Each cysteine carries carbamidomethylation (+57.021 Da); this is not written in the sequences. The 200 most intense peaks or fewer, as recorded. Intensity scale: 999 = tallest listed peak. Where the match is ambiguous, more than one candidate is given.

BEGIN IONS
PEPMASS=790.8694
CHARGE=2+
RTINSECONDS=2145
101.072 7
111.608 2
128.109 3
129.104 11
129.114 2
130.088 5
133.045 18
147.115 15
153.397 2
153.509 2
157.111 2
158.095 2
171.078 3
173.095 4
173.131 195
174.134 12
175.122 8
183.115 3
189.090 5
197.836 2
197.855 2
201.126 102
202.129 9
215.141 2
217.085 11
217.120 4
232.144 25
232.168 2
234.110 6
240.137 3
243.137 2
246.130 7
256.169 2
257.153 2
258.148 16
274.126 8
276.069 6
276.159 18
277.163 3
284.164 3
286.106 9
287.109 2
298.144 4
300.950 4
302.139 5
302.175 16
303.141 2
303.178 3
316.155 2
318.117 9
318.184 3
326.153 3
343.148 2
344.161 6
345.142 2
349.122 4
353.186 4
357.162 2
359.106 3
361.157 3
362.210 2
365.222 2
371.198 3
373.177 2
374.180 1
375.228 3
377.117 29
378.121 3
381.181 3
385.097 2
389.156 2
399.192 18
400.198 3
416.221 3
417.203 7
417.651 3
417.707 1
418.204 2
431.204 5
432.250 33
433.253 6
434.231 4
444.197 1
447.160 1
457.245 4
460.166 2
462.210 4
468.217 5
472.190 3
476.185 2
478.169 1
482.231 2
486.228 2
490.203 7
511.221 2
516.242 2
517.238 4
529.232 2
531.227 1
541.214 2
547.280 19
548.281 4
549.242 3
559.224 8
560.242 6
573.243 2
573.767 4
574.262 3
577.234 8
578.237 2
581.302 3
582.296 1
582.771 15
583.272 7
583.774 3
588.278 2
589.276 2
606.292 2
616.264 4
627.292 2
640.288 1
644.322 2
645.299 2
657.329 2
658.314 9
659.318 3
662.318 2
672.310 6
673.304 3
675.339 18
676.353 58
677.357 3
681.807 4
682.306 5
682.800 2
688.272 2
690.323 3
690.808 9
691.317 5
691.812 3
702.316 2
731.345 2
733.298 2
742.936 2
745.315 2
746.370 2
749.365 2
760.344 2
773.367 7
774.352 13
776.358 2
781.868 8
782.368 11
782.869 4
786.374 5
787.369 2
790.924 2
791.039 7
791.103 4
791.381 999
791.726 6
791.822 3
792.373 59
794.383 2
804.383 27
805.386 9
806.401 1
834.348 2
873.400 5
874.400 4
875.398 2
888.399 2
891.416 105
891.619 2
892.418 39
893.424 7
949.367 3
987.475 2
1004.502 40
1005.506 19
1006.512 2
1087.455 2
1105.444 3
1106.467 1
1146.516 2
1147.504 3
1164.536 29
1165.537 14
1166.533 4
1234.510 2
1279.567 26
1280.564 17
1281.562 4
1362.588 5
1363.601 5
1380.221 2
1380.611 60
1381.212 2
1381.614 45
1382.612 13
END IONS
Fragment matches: 173.131 a2, 891.416 y8, 201.126 b2, 1380.611 y12, 1381.614 y12 iso1, 1004.502 y9, 892.418 y8 iso1, 432.250 y4, 377.117 internal-TDC, 1164.536 y10, 804.383 y7, 1279.567 y11, 1005.506 y9 iso1, 547.280 y5, 276.159 y2, 675.339 y6, 399.192 b4-H2O, 133.045 imm. C(cam), 1280.564 y11 iso1, 302.175 b3, 258.148 y2-H2O, 147.115 y1, 582.771 y10(2+), 1165.537 y10 iso1, 1382.612 y12 iso2, 174.134 a2 iso1, 129.104 y1-H2O, 217.085 internal-TD, 782.368 parent-H2O(2+) iso1, 658.314 y6-NH3, 805.386 y7 iso1, 202.129 b2 iso1, 690.808 y12(2+), 781.868 parent-H2O(2+), 274.126 internal-CL, 577.234 b5, 559.224 b5-H2O, 583.272 y10(2+) iso1, 101.072 imm. Q, 246.130 internal-CL-CO, 417.203 b4, 490.203 internal-TDCL, 893.424 y8 iso2, 672.310 b6-H2O, 433.253 y4 iso1, 276.069 internal-DC, 873.400 y8-H2O, 682.306 y12-H2O(2+) iso1, 189.090 internal-TD-CO, 786.374 y7-H2O, 130.088 y1-NH3, 573.767 y10-H2O(2+), 1281.562 y11 iso2, 1166.533 y10 iso2, 681.807 y12-H2O(2+), 298.144 internal-VTD-H2O, 874.400 y8-H2O iso1, 782.869 parent-H2O(2+) iso2, 548.281 y5 iso1, 284.164 b3-H2O, 378.121 internal-TDC iso1, 375.228 y3, 1147.504 y10-NH3, 690.323 b6, 583.774 y10(2+) iso2, 361.157 internal-CLS, 400.198 b4-H2O iso1, 303.178 b3 iso1, 183.115 b2-H2O, 659.318 y6-NH3 iso1, 549.242 a5, 277.163 y2 iso1, 359.106 internal-TDC-H2O, 657.329 y6-H2O, 389.156 internal-DCL, 418.204 b4 iso1, 987.475 y9-NH3, 345.142 internal-SEQ, 343.148 internal-CLS-H2O, 875.398 y8-H2O iso2, 578.237 b5 iso1, 731.345 y13-H2O(2+), 1006.512 y9 iso2, 476.185 internal-VTDC, 1146.516 y10-H2O, 316.155 internal-VTD, 640.288 y11(2+)
Peptide call: TVTDCLSEQDGVEK
Reliability: confident, 99%
Mods: only the fixed ones
Intensity explained: 46%
Bond coverage: 12 of 13
Residues whose order the peaks leave open: T1-V2

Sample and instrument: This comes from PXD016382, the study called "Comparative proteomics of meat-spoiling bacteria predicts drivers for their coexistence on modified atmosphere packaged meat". Sample details: material: bacterial cells; medium: meat simulation medium; time: exponential growth phase. The protease here was trypsin. Measured on Q Exactive HF-X (HCD).